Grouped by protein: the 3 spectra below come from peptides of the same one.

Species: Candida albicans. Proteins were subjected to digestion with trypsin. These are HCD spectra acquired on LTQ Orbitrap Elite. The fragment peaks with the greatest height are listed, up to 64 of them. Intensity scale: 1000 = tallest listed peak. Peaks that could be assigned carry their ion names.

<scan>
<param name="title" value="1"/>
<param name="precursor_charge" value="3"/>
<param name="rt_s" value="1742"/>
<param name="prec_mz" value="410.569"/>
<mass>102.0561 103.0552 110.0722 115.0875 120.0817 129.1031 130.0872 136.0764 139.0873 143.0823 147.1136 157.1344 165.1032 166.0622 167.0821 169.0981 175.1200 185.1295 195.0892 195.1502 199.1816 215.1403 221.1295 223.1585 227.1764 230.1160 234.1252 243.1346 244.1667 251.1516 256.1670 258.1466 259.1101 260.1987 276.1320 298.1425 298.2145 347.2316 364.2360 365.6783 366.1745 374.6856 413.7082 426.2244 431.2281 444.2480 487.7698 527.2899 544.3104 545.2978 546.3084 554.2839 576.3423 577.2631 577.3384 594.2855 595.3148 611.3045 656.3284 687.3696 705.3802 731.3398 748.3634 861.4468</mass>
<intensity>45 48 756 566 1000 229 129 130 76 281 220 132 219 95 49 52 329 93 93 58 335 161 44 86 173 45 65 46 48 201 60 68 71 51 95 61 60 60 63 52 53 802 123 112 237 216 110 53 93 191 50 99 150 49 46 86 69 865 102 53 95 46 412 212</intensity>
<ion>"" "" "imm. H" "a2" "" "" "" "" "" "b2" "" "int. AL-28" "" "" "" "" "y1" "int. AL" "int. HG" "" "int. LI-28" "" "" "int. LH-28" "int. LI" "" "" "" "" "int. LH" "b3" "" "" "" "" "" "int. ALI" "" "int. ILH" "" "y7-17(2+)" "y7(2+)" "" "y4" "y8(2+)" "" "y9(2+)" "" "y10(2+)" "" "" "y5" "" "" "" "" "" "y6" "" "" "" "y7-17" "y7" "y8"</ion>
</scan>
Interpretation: AALILHGQGGHR, probability 99%

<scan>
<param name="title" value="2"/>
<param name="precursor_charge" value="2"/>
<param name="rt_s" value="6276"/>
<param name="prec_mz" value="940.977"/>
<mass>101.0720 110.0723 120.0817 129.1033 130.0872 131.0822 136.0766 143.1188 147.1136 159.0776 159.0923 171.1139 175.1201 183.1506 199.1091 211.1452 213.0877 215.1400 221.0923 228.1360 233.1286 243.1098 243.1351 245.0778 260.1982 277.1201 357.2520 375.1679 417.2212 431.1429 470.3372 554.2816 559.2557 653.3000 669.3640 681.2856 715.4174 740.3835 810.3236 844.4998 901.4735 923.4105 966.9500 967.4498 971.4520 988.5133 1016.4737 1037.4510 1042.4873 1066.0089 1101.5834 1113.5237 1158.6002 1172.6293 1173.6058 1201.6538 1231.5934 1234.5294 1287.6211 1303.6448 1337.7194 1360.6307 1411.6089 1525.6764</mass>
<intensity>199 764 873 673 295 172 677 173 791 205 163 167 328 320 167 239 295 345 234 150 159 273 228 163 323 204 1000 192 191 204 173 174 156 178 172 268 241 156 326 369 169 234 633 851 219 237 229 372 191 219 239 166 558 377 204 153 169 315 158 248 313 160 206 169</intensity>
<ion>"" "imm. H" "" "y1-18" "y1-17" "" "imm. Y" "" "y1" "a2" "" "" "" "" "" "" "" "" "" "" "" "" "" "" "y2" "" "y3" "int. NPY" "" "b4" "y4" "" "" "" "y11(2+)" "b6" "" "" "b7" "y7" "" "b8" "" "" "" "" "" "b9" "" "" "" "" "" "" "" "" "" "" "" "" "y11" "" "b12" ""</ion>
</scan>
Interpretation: ADDELHELNPYNLPLK, probability 99%

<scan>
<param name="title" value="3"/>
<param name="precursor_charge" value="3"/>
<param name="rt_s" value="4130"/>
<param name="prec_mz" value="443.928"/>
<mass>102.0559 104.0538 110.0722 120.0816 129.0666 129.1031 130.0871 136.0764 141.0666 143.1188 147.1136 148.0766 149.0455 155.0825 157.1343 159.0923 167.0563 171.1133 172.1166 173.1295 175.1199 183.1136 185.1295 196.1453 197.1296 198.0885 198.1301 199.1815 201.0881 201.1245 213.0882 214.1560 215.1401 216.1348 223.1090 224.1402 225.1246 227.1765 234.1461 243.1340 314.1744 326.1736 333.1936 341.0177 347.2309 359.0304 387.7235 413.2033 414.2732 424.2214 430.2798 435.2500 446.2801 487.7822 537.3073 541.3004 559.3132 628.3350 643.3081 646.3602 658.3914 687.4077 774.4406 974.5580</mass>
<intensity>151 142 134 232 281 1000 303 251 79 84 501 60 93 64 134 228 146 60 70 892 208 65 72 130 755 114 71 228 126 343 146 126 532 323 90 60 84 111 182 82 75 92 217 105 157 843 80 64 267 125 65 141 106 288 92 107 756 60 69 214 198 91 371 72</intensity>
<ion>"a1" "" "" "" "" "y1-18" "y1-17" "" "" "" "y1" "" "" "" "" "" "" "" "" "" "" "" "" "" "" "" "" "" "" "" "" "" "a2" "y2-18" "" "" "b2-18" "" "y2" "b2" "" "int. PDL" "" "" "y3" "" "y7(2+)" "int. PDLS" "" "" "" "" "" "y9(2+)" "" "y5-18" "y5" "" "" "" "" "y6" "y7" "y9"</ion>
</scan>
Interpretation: EIISLSKPDLSK, probability 99%

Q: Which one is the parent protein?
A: Tyrosine specific protein phosphatases domain-containing protein (CAALFM_C500750CA, A0A1D8PN11).

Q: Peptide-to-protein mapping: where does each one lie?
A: AALILHGQGGHR (49-60), EIISLSKPDLSK (212-223), ADDELHELNPYNLPLK (283-298).

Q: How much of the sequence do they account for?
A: Coverage 6% (40/660 residues).